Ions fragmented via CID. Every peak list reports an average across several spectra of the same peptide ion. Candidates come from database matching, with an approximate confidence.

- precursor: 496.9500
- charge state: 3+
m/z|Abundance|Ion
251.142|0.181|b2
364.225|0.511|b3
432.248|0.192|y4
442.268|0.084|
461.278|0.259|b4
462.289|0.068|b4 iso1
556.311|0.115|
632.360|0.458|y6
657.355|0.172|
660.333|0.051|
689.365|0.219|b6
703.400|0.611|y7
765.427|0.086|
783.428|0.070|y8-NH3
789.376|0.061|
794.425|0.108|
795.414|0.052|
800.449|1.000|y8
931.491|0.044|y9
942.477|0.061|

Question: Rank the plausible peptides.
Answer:
1) HLIPPMPASISGIR | near certain